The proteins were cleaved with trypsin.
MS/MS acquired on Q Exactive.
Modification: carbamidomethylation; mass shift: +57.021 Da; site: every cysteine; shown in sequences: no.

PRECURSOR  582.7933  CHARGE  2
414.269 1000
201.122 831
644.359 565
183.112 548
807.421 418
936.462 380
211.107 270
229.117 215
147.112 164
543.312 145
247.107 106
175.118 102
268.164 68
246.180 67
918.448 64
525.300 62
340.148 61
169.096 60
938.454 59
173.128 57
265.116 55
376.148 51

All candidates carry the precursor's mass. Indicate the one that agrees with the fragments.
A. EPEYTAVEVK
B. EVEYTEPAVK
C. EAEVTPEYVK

EVEYTEPAVK, option B. b and y ions matched to peaks: 2 for A, 8 for B and 2 for C.

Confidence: confident, 99%
Identified fragments: 147.11 [y1] | 246.18 [y2] | 414.27 [y4] | 543.31 [y5] | 644.36 [y6] | 807.42 [y7] | 936.46 [y8] | 229.12 [b2] | 525.30 [y5-H2O] | 918.45 [y8-H2O] | 211.11 [b2-H2O] | 340.15 [b3-H2O] | 201.12 [a2] | 169.10 [internal-PA] | 247.11 [internal-YT-H2O] | 265.12 [internal-YT] | 268.16 [internal-PAV]